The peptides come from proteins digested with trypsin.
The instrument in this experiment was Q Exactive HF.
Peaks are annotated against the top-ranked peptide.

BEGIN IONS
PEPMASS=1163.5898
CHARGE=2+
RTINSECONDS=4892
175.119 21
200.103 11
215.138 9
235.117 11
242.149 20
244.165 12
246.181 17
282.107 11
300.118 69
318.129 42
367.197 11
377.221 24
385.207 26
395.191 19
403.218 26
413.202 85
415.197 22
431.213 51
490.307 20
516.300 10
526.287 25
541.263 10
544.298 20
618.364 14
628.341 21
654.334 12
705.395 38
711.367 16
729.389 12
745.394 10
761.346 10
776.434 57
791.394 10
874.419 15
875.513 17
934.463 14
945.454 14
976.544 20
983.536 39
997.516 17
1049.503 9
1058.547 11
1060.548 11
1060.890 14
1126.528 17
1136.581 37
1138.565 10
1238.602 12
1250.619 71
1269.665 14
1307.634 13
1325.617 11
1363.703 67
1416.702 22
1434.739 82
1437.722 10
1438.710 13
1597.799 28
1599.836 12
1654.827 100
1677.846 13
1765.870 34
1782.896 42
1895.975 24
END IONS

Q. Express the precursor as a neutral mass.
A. By the relation M = (m/z − 1.00728) × 2, M is 2325.165 Da.

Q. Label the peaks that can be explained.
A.
* 246.181 = y2 +VK
* 377.221 = y3 +M
* 490.307 = y4 +L
* 618.364 = y5 +Q
* 705.395 = y6 +S
* 776.434 = y7 +A
* 875.513 = y8 +V
* 976.544 = y9 +T
* 1136.581 = y10 +C[+57.0215]
* 1250.619 = y11 +N
* 1363.703 = y12 +L
* 1434.739 = y13 +A
* 1597.799 = y14 +Y
* 1654.827 = y15 +G
* 1782.896 = y16 +Q
* 1895.975 = y17 +I
* 318.129 = b3 +EST
* 431.213 = b4 +I
* 544.298 = b5 +I
* 1765.870 = y16-NH3
* 300.118 = b3-H2O
* 413.202 = b4-H2O
* 526.287 = b5-H2O
* 711.367 = b7-H2O
* 874.419 = b8-H2O
* 945.454 = b9-H2O
* 1058.547 = b10-H2O
* 403.218 = a4
* 516.300 = a5
* 215.138 = internal-TI
* 242.149 = internal-IQ

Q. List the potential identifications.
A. ESTIIQGYALNC[+57.0215]TVASQLMVK, confident

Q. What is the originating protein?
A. T-complex protein 1 subunit alpha (100115577, A0A7M7G490), residues 210 to 230.

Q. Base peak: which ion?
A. The peak at m/z 1654.827 belongs to y15, i.e. the last 15 residues (GYALNCTVASQLMVK), charge 1+.

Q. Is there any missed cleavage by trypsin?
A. Zero missed sites.